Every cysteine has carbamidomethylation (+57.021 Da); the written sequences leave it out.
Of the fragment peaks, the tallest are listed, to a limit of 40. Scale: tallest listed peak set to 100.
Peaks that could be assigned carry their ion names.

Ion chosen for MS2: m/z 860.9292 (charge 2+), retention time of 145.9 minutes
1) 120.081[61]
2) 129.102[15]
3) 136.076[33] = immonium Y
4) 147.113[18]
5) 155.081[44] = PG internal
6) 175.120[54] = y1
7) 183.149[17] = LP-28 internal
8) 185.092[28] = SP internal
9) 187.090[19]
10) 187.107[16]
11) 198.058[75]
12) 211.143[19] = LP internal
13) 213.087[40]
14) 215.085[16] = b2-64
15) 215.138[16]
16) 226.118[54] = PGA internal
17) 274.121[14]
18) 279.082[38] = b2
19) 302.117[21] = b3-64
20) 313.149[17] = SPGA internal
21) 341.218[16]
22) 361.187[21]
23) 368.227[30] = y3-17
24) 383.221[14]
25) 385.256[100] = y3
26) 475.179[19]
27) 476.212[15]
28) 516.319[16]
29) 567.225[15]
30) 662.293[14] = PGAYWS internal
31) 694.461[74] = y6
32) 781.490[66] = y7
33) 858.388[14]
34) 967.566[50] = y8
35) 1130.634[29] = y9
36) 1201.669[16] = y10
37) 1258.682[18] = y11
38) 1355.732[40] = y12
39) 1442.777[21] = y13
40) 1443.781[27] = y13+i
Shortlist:
  MM[Oxidation]SPGAYWSPVLPIR (leaning, 65%)
  M[Oxidation]MSPGAYWSPVLPIR (doubtful, 30%)
The site of the modification is ambiguous.
From protein: Cell division protein FtsP (ftsP, B4F2J0)

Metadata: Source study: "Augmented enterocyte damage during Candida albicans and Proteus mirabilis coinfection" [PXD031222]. The study covers Candida albicans and Proteus mirabilis HI4320. Recorded for this sample: strain: HI4320; medium: KBM cell culture medium; treatment: none (unconditioned medium); time: 5 h. Enzyme: trypsin. Instrument | Q Exactive HF.